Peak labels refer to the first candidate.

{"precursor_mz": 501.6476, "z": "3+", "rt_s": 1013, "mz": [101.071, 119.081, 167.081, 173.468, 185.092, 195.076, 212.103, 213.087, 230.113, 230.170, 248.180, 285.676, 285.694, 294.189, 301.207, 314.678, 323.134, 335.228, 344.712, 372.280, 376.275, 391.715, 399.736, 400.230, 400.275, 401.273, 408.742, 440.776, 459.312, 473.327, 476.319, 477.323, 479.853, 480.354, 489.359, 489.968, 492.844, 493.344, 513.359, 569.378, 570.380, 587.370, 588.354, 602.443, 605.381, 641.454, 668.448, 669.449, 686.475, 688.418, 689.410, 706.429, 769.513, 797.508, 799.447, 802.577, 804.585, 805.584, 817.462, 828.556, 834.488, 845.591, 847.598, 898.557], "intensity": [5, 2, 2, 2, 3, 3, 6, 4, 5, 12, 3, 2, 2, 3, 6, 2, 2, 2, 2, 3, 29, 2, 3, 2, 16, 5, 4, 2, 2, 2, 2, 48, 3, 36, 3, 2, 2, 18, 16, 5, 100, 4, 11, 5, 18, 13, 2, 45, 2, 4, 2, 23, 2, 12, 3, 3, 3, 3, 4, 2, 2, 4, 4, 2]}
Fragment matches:
m/z 570.380: b4
m/z 477.323: y2
m/z 669.449: b5
m/z 376.275: y1
m/z 706.429: y4
m/z 605.381: y3
m/z 513.359: b3
m/z 400.275: b2
m/z 641.454: a5
m/z 797.508: b6
m/z 230.170: tag ion
m/z 588.354: y3-NH3
m/z 301.207: b1
m/z 212.103: int(QT-H2O)
m/z 101.071: Imm-Q
m/z 230.113: int(QT)
m/z 688.418: y4-H2O
m/z 817.462: y5-NH3
m/z 587.370: y3-H2O
m/z 408.742: y5-H2O^2
m/z 372.280: a2
m/z 294.189: y3-H2O^2
m/z 459.312: y2-H2O
m/z 834.488: y5
m/z 344.712: y4-H2O^2
m/z 769.513: a6
m/z 898.557: b7
Candidate sequences:
1. [+229.1629]-AVLGVQTQTK[+229.1629] [99%]
Chemical formula: C61[13C]8H121N15[15N]2O19 | Mass error: -1.6 ppm | Bonds covered: 9 of 9 | Order taken from the database: none

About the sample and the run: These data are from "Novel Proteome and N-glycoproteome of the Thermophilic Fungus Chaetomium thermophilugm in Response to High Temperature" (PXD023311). Sample: Thermochaetoides thermophila. The sample: strain: CGMCC 3.17990; material: mycelium; medium: CCM medium; time: 3 days growth; temperature: 30, 50 and 55 °C mixed in one TMT set; fraction: 4. The protease used was trypsin. The mass spectrometer used was Q Exactive Plus, with HCD as the fragmentation method.